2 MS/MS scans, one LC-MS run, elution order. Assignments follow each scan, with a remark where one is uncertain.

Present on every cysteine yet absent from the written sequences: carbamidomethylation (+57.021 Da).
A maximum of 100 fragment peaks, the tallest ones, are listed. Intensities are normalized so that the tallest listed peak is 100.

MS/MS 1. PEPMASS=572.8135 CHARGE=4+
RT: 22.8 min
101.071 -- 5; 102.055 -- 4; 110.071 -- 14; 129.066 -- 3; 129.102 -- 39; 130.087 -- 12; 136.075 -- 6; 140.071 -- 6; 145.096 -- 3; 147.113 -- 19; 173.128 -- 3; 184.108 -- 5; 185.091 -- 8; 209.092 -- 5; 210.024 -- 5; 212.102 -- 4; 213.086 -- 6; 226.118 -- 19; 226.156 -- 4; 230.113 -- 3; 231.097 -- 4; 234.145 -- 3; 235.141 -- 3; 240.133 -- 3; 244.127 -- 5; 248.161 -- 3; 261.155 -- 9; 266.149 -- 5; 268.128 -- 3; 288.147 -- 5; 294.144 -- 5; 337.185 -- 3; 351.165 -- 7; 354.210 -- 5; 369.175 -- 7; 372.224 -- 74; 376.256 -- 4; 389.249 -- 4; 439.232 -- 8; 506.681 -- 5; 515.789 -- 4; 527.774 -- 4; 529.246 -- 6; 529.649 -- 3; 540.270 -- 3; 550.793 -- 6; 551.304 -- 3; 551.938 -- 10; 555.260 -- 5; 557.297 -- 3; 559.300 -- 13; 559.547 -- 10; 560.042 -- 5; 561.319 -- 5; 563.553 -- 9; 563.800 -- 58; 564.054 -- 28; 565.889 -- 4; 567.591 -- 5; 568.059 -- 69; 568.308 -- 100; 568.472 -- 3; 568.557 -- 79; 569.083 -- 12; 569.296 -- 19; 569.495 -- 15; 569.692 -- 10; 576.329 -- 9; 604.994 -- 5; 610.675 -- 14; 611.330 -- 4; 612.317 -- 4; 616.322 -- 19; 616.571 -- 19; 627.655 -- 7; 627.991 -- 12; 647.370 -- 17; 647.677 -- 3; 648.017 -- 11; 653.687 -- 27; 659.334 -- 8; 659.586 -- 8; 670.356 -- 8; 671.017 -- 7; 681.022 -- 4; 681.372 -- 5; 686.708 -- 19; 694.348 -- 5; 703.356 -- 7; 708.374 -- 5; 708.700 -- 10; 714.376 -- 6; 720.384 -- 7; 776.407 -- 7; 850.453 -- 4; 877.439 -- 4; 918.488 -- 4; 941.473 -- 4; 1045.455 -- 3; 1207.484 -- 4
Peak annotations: nothing assigned
Call: not identified

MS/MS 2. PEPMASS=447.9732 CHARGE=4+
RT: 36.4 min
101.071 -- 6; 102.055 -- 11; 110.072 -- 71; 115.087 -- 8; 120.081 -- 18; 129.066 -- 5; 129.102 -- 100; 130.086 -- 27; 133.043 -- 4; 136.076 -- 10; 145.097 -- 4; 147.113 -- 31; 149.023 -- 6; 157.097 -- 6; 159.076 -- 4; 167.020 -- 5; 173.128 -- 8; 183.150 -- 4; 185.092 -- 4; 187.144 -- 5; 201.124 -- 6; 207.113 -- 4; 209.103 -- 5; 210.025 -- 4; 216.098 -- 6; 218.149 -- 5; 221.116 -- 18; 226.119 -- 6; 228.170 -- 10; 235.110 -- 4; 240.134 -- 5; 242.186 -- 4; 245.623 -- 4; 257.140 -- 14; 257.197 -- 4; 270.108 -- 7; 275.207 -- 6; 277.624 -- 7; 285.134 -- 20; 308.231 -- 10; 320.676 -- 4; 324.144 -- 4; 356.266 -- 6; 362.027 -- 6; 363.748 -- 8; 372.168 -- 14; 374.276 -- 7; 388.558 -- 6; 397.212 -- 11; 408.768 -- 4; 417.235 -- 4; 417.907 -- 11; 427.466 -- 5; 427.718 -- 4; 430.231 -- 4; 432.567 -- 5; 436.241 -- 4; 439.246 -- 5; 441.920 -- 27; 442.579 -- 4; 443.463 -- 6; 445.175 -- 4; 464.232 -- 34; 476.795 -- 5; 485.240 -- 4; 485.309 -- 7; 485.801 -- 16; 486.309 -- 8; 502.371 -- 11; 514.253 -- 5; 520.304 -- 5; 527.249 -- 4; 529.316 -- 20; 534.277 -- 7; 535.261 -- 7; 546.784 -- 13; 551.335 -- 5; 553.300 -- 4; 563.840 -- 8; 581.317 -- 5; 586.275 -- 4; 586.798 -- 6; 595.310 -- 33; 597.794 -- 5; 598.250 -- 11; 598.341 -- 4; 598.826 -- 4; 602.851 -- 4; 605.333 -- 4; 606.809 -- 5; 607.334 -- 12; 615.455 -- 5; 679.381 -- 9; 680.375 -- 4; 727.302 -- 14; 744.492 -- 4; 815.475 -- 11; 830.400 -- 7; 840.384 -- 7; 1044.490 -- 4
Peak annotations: nothing assigned
Call: unknown

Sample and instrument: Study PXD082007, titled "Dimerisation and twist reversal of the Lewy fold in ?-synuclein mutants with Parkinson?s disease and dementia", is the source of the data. Sample origin: Homo sapiens. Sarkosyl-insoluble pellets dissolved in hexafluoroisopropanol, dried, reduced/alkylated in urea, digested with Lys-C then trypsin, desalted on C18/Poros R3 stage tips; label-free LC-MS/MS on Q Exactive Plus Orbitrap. The sample: material: brain; extract: sarkosyl-insoluble fraction; clinical group: Parkinson's disease; method: label-free LC-MS/MS, Q Exactive Plus. Digested with trypsin. The technique used to fragment the peptides was HCD.